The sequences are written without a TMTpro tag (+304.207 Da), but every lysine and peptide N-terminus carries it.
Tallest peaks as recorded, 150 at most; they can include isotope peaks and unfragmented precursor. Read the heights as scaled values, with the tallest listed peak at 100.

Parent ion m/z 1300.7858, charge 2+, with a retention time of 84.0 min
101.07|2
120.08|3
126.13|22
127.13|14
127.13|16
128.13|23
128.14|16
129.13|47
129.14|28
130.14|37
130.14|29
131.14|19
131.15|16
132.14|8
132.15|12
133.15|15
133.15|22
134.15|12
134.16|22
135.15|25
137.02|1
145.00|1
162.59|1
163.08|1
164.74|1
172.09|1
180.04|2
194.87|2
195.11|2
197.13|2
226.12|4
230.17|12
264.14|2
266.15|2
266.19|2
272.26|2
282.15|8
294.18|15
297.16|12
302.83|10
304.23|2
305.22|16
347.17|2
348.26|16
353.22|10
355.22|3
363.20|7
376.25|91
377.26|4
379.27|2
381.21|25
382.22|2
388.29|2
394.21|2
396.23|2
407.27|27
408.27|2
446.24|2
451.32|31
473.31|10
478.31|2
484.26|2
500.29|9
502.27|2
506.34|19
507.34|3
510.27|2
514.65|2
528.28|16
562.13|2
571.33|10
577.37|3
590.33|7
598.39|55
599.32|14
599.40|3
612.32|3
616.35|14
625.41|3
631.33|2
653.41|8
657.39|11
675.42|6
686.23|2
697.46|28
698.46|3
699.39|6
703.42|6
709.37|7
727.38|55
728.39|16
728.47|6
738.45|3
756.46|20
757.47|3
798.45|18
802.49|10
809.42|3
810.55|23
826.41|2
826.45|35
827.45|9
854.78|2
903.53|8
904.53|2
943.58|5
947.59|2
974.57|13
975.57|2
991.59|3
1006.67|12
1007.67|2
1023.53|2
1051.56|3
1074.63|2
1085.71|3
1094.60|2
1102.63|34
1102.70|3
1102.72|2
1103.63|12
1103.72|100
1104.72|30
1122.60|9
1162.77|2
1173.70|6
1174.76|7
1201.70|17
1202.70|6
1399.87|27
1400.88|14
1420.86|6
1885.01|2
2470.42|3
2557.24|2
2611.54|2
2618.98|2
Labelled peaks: imm Q 101.07, imm F 120.08, reporter 126.13, reporter 127.13, reporter 127.13, reporter 128.13, reporter 128.14, reporter 129.13, reporter 129.14, reporter 130.14, reporter 130.14, reporter 131.14, reporter 131.15, reporter 132.14, reporter 132.15, reporter 133.15, reporter 133.15, reporter 134.15, reporter 134.16, reporter 135.15, internal-PP 195.11, internal-VP 197.13, internal-PQ 226.12, internal-PPS-H2O 264.14, internal-APP 266.15, internal-PPS 282.15, internal-PPV 294.18, internal-PQA 297.16, intact tag 305.22, internal-FAQ 347.17, a1 348.26, b1 376.25, b1 iso1 377.26, internal-PPSV 381.21, internal-PPSV iso1 382.22, internal-PQAP 394.21, internal-AQVP 396.23, internal-PPVL 407.27, internal-PPVL iso1 408.27, internal-VFAQ 446.24, y1 451.32, b2 473.31, internal-PSVFA 502.27, internal-PPVLV 506.34, internal-PPVLV iso1 507.34, internal-PPSVF 528.28, internal-PQAPPV 590.33, y2 598.39, internal-PPSVFA 599.32, y2 iso1 599.40, internal-PPVLVF 653.41, b4 657.39, y3 697.46, y3 iso1 698.46, a5 728.47, b5-H2O 738.45, b5 756.46, b5 iso1 757.47, y4 810.55, b6 903.53, b6 iso1 904.53, b7 974.57, b7 iso1 975.57, y6 1006.67, y6 iso1 1007.67, a8 1074.63, b8 1102.63, b8 iso1 1103.63, y7 1103.72, y7 iso1 1104.72, a9 1173.70, y8 1174.76, b9 1201.70, b9 iso1 1202.70, y10 1399.87, y10 iso1 1400.88
Candidates:
- APPSVFAQVPQAPPVLVFK (0.99)
Elemental formula: C113[13C]14H200N24[15N]4O29
Calculated monoisotopic mass: 2599.5387 Da
Error: +7.0 ppm
Explained intensity: 77%
Cleavages seen: 15 of 18
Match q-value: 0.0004
From protein: Aspartate aminotransferase, cytoplasmic (Got1, P05201)
Residues: 2-20
Observed mass: 2599.557 Da
Order not fixed by the main ion series: P3-S4, P10-Q11, P14-V15

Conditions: The analysed material came from Mus musculus. The digestion used trypsin. Spectra from Q Exactive HF, fragmentation method HCD.